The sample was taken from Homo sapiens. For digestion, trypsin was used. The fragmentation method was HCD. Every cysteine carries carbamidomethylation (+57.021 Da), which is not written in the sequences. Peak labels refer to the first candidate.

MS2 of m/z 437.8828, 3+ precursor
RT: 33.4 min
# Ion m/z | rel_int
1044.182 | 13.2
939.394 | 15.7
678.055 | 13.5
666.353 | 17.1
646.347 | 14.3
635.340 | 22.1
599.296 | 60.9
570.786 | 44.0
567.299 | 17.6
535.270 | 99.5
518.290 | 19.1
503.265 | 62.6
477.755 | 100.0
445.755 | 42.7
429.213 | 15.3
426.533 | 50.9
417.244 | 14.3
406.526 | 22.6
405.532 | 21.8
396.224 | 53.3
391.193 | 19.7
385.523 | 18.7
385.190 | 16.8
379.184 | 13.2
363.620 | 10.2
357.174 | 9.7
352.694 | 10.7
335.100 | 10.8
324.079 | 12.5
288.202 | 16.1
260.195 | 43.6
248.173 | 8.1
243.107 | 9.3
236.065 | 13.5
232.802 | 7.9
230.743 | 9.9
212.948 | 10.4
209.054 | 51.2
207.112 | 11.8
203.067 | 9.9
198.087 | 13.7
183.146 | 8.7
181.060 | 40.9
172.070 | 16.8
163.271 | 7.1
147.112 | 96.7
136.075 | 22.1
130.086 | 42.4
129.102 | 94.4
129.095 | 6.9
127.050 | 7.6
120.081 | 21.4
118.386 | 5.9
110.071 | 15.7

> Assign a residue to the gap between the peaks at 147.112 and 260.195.
Here the gap is 113.083, a match for leucine or isoleucine (L/I) with its residue mass of 113.084.

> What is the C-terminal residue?
That is lysine (K).

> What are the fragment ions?
ion	m/z
y1-H2O	129.102
y1-NH3	130.086
immonium Y	136.075
y1	147.112
b2	172.070
b3	243.107
y2	260.195
y6^2	396.224
y7-CH4SO^2	445.755
y7^2	477.755
y8-CH4SO^2	503.265
y8^2	535.270
y10-CH4SO^2	567.299
y9^2	570.786
y10^2	599.296
y5	635.340

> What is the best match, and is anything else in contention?
#1 NGADYRDM(ox)ILK (99%)

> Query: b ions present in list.
b2 and b3.

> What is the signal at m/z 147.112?
Identity of m/z 147.112: y1 - the last residue (K), charge 1+.